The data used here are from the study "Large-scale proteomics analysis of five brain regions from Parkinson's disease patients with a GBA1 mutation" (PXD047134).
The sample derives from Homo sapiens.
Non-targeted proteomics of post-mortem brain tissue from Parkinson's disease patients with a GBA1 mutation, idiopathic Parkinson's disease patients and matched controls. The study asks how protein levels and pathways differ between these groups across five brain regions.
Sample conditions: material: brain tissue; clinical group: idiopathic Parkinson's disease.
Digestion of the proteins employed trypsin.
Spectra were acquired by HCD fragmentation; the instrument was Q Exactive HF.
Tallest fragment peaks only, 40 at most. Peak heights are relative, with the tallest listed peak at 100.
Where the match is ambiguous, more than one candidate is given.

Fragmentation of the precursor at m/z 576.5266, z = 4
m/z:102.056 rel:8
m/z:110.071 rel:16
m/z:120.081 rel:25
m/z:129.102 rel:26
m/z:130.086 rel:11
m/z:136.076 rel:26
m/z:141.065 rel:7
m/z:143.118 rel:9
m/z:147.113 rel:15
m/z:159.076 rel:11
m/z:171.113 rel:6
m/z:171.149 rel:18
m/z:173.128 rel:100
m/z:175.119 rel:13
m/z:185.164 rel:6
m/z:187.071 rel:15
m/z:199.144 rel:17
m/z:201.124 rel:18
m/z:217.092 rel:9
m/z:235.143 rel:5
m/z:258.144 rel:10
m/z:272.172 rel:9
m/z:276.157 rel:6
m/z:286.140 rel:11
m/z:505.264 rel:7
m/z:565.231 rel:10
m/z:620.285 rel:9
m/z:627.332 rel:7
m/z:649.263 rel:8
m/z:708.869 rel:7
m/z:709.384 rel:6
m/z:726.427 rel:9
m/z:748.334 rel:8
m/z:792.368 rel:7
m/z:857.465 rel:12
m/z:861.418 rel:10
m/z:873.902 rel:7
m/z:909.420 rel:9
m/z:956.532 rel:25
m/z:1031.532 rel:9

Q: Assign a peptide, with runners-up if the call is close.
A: SLGEVAYHDYHGILVDEEEK
Reliability: secure, 99%

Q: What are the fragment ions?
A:
102.056: imm(E)
110.071: imm(H)
129.102: y1-H2O
130.086: y1-NH3
136.076: imm(Y)
143.118: LG-CO internal
147.113: y1
159.076: GE-CO internal
171.113: LG internal
173.128: a2
187.071: GE internal
201.124: b2
258.144: b3
276.157: y2
286.140: GEV internal
649.263: y5
748.334: y6
792.368: y13^2+
861.418: y7
873.902: y14^2+
909.420: y15^2+
1031.532: y9